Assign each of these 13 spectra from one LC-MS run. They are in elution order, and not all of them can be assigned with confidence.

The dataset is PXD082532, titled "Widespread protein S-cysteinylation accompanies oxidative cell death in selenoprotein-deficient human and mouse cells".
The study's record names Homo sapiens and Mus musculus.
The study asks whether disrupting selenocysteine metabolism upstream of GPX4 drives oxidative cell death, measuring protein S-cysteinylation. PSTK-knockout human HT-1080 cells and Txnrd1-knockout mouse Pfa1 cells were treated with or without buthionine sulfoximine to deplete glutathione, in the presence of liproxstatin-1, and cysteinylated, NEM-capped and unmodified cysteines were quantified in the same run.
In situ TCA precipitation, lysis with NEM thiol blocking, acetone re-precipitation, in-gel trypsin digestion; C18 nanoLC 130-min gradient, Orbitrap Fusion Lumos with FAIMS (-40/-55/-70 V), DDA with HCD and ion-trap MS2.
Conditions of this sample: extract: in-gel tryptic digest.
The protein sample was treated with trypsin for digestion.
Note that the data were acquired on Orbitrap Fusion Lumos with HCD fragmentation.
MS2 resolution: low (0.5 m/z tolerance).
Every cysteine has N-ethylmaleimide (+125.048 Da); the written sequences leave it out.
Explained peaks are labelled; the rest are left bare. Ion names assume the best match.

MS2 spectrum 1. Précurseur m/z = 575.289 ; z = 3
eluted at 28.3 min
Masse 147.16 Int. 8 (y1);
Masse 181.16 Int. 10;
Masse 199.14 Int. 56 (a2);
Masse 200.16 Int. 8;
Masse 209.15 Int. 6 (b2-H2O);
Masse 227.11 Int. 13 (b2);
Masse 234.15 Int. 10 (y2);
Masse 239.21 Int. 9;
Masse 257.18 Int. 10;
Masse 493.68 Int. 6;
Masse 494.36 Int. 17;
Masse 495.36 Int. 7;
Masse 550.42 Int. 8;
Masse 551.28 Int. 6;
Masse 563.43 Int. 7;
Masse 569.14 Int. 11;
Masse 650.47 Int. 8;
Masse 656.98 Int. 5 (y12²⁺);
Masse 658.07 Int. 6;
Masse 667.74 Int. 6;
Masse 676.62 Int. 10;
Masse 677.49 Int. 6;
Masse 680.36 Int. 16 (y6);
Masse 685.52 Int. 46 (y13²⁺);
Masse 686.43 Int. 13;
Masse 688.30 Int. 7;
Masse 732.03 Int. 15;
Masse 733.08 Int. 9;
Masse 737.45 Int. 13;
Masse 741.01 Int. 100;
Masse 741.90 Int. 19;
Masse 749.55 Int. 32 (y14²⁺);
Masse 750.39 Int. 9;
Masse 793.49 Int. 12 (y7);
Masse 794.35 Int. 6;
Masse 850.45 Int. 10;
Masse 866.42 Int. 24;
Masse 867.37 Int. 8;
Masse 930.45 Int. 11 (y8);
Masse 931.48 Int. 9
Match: [Acetyl]-AIQGGTSHHLGQNFSK, 85%; something else, 15%
Elemental formula: C74H114N24O24

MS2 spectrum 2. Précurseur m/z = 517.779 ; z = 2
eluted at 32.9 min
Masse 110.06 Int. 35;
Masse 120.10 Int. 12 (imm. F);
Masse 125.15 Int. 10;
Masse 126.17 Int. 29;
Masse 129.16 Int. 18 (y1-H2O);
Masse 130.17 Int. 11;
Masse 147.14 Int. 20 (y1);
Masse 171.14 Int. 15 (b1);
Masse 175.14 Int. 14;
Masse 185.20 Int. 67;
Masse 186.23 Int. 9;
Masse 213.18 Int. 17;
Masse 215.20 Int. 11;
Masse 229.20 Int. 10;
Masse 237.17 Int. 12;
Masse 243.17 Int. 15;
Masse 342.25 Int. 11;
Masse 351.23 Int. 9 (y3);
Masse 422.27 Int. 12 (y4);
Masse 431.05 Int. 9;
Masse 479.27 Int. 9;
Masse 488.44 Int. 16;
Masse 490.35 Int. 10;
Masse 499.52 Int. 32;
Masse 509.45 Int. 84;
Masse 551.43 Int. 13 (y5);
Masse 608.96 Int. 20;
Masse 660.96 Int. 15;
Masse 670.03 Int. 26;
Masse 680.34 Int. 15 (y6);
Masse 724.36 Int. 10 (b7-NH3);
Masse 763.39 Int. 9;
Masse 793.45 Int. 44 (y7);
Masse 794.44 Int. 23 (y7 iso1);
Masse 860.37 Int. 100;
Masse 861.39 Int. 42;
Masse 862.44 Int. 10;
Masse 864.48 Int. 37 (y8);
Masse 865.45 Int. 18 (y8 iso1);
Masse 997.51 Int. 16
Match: [Acetyl]-KALEEAGFK, 85%; K[Acetyl]ALEEAGFK, 5%
These differ only in where the modification sits.
Elemental formula: C47H75N11O15

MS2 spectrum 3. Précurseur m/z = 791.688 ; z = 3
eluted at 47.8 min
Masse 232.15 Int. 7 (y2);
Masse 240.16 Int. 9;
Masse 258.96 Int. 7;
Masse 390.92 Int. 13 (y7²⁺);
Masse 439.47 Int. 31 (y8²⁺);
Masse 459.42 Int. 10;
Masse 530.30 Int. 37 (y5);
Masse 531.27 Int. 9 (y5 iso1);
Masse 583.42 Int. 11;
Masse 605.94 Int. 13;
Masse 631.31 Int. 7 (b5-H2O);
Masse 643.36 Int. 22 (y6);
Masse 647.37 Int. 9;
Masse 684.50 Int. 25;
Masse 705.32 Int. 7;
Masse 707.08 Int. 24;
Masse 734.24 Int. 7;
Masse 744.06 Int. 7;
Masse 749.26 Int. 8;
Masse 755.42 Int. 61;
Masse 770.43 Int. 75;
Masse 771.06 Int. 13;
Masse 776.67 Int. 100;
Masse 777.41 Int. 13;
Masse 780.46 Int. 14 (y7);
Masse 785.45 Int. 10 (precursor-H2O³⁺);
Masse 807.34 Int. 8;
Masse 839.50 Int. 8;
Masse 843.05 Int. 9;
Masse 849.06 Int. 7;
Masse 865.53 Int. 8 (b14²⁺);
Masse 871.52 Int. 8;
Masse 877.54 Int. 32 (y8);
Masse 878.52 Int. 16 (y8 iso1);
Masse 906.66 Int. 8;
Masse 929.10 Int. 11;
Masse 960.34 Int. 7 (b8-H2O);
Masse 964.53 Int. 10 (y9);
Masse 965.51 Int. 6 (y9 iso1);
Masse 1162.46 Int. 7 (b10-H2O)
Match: Q[Deamidated]M[Oxidation]EKDETVSDCSPHIANIGR with an M+1 precursor, 80%; QM[Oxidation]EKDETVSDCSPHIANIGR with an M+2 precursor, 10%
A deamidated peptide is hard to tell from a heavier isotope of the unmodified one.

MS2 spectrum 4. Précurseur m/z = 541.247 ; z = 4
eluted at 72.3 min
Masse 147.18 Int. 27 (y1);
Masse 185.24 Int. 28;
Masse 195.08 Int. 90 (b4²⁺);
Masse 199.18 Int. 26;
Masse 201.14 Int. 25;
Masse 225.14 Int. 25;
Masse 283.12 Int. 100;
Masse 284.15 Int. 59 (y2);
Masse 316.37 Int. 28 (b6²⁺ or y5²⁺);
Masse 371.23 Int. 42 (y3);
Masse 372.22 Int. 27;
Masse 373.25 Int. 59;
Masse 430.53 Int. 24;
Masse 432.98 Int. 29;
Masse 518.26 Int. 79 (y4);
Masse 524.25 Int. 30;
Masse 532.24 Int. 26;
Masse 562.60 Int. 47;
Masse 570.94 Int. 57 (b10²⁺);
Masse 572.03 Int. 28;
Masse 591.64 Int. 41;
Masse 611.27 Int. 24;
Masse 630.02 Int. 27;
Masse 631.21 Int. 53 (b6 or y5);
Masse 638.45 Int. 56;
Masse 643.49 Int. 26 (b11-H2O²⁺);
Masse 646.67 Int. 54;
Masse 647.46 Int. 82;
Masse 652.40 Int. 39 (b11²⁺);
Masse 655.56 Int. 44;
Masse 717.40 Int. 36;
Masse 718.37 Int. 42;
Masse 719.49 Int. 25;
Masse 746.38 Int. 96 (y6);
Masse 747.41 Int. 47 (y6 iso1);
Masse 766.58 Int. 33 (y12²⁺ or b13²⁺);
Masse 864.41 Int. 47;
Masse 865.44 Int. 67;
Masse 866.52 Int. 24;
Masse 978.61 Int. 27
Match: GDSKKDDEENYLDLFSHK + a sodium ion in place of a proton (+21.982 Da) (site open), 90%

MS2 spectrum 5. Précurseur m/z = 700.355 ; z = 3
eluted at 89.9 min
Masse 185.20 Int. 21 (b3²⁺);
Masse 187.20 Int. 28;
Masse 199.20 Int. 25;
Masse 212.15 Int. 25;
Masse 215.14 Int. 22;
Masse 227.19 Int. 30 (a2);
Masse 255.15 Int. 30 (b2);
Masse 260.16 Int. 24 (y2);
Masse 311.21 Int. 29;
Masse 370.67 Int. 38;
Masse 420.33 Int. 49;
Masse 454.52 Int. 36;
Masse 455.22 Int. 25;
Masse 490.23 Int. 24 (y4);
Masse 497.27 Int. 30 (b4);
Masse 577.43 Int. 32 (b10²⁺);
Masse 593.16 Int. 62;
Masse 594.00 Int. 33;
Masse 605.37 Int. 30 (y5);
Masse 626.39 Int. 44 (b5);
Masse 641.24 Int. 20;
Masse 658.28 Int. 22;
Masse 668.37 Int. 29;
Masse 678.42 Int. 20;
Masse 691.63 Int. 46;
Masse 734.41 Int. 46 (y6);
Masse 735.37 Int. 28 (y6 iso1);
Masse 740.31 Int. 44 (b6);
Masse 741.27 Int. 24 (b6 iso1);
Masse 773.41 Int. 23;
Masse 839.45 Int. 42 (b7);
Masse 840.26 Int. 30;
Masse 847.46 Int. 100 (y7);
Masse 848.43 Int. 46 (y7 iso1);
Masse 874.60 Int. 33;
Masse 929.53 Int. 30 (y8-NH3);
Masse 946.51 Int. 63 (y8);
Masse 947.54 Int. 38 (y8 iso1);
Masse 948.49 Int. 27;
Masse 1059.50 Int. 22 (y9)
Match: [Delta:H(2)C(2)]-VENQENVSNLVIEDTELK, 85%; something else, 15%

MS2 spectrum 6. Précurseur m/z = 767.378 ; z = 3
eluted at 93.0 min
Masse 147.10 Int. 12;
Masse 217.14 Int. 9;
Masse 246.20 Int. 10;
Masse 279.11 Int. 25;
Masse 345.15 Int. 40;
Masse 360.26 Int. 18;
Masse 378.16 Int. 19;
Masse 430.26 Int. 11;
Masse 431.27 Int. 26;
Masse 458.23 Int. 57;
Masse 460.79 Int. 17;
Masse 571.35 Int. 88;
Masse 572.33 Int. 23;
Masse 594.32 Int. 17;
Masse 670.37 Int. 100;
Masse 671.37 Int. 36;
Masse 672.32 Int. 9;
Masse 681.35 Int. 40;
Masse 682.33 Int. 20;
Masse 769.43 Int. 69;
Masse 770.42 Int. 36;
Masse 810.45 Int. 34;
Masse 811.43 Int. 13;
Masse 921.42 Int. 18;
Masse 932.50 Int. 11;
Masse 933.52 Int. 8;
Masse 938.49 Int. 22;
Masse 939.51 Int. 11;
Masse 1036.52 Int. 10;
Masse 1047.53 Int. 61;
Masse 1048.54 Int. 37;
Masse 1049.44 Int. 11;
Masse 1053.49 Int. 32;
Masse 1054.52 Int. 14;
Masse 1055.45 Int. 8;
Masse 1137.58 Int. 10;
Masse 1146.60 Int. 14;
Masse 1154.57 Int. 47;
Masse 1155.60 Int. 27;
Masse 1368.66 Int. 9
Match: no reliable match

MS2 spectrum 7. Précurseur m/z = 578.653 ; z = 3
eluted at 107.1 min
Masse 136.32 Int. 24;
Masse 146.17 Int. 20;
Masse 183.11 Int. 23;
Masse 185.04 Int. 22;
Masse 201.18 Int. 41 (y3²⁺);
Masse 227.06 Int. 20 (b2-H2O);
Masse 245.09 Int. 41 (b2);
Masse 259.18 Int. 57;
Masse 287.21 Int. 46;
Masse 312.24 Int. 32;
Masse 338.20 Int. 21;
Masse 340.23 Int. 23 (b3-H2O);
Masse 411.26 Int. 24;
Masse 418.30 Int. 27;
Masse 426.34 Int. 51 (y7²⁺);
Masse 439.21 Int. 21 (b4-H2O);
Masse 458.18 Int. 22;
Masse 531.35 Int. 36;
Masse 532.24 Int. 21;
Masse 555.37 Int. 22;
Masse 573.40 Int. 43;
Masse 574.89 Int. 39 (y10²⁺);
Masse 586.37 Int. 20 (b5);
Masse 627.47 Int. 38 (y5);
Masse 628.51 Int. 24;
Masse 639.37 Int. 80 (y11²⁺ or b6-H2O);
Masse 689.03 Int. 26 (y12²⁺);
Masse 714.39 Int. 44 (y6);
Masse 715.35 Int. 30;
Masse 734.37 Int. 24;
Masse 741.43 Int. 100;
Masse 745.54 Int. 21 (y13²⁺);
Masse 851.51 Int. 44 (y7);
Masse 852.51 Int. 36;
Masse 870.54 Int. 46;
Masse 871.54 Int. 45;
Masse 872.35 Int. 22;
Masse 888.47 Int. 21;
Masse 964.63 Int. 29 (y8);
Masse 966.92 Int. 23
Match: EN[Deamidated]IVEAIIHSPELIR, 98%
Elemental formula: C77H128N20O25

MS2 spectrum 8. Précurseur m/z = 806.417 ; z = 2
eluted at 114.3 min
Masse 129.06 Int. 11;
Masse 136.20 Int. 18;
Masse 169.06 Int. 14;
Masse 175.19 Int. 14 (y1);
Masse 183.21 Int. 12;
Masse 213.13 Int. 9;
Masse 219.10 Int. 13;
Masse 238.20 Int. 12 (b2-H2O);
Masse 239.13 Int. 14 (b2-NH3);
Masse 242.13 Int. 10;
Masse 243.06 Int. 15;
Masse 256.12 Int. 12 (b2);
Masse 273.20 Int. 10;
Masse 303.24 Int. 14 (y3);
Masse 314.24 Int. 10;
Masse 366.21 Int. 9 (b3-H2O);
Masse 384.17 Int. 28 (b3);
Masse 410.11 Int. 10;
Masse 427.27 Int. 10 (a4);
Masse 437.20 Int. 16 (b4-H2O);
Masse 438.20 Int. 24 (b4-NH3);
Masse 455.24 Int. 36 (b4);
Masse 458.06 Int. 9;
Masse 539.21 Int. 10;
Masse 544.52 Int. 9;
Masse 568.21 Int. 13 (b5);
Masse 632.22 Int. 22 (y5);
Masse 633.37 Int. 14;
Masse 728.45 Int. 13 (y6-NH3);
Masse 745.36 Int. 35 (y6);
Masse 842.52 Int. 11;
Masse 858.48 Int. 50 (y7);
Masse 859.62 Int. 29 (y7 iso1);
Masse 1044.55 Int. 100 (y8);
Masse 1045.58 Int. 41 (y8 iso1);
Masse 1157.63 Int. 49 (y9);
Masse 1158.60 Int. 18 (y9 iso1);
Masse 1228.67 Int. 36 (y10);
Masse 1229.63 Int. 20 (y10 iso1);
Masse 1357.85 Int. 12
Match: [Acetyl]-VNQAIWLLCTGAR, 60%; something else, 40%

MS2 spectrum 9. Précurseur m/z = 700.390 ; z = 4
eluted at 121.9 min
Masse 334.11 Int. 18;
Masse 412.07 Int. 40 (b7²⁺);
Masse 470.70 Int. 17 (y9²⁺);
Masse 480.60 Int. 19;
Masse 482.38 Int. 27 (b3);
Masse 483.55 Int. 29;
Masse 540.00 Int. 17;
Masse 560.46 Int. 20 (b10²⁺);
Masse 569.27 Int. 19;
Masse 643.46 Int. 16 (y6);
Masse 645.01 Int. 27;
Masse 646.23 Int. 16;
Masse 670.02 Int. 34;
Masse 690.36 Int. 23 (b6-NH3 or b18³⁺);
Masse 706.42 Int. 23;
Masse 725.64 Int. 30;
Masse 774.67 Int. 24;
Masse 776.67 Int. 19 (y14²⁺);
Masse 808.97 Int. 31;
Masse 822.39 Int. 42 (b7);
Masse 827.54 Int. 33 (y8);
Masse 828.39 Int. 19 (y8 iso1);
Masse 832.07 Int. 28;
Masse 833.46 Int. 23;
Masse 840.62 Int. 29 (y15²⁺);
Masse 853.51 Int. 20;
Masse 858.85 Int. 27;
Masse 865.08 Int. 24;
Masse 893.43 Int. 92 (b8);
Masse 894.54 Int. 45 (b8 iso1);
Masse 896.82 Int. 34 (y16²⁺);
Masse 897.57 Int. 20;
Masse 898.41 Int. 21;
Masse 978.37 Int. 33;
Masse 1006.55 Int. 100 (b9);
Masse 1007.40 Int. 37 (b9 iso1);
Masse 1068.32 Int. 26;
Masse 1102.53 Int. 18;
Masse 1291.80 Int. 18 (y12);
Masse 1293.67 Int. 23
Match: [Delta:H(2)C(2)]-RWLPAGDALLQM[Oxidation]ITIHLPSPVTAQK, 30%; something else, 70%

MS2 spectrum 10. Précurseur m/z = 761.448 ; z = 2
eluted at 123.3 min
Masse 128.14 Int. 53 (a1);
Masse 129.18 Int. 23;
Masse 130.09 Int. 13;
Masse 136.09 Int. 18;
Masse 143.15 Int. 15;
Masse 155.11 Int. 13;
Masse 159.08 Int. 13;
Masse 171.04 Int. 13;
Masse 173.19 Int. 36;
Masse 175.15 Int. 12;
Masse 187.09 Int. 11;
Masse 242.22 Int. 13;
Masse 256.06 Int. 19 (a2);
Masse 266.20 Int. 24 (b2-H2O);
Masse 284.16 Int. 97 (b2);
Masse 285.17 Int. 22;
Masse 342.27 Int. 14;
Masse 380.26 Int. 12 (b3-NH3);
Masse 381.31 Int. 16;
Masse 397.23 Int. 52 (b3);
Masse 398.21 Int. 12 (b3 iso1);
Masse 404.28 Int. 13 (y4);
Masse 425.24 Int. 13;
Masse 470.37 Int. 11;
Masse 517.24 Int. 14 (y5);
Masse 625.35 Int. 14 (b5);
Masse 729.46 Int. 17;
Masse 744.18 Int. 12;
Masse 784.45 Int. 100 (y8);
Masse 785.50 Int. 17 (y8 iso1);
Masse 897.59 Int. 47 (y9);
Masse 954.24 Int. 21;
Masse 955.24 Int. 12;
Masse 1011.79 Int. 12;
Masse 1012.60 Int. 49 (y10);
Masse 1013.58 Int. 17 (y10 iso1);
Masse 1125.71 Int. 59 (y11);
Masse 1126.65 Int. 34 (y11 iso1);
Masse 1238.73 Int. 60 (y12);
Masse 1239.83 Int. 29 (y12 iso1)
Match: [Acetyl]-IQLLDLPGIIEGAK, 70%; something else, 30%

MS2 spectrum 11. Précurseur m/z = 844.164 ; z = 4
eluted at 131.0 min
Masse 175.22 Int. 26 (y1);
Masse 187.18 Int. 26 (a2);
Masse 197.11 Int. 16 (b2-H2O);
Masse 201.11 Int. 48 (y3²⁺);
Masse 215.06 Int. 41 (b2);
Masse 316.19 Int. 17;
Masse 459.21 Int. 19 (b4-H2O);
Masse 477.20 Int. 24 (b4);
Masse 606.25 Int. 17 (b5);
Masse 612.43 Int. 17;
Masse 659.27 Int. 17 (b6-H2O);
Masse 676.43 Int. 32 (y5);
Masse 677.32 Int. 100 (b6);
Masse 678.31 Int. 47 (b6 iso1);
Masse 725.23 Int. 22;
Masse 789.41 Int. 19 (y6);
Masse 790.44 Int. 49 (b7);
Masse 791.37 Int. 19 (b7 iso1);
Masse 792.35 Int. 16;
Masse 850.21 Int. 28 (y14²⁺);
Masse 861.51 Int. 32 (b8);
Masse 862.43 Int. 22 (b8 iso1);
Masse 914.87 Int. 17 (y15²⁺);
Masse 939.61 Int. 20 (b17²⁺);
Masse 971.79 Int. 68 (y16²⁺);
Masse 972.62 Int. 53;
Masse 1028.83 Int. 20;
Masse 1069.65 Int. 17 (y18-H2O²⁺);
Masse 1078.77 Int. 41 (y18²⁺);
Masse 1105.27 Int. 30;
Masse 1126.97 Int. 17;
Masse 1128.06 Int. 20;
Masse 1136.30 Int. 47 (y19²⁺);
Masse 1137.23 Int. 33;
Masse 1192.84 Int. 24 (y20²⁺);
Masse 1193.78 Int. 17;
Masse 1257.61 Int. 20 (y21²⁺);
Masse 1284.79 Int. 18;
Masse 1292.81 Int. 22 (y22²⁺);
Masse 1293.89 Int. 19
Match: [Acetyl]-TAFDEAIAELDTLNEDSYKDSTLIM[Oxidation]QLLR, 85%; something else, 15%
Elemental formula: C146H233N35O54S

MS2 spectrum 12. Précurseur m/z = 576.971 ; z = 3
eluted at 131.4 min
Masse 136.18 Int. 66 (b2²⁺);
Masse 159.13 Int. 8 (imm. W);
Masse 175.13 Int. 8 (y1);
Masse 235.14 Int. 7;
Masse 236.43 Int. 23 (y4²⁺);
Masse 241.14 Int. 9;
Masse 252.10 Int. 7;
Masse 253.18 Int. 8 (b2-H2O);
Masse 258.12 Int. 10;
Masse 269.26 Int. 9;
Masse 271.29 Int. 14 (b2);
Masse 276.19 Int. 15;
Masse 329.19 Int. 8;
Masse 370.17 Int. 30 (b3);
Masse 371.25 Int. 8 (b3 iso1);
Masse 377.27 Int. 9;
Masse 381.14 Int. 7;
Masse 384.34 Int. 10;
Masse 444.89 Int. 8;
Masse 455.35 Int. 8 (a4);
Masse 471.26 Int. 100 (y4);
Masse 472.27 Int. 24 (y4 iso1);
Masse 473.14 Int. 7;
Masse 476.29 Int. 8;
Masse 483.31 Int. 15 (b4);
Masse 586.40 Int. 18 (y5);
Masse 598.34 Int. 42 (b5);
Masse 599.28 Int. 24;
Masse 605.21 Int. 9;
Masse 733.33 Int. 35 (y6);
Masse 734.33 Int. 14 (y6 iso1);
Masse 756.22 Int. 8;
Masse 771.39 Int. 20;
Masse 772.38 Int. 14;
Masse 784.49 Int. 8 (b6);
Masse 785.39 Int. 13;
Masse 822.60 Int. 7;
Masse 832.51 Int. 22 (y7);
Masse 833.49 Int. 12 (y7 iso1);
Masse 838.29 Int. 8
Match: [Acetyl]-IDVIDWLVFDPAQR, 90%
Elemental formula: C81H121N19O23

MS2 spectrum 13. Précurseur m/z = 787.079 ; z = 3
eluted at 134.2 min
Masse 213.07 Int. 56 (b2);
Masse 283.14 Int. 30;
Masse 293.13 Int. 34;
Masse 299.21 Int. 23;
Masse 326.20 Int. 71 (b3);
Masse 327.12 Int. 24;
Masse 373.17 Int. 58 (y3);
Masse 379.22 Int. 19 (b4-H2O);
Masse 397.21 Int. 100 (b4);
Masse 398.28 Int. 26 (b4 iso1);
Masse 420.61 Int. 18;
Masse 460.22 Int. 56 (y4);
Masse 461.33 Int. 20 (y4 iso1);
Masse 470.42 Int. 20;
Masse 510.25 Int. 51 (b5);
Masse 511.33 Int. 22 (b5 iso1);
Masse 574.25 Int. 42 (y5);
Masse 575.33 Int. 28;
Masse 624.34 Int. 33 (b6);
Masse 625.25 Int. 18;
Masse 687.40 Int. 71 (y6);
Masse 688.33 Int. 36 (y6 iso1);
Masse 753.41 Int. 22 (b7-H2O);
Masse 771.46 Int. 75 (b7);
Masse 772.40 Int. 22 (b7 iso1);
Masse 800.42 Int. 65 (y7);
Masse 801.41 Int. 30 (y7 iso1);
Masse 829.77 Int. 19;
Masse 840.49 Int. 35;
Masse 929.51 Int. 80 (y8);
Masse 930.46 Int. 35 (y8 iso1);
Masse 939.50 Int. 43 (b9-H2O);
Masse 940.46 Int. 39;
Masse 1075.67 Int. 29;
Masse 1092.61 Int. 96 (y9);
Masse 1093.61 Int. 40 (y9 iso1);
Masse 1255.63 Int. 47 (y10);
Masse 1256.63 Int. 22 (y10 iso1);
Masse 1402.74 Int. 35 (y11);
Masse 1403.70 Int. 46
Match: [Acetyl]-LGLALNFSVFYYEILNSPEK, 75%; something else, 25%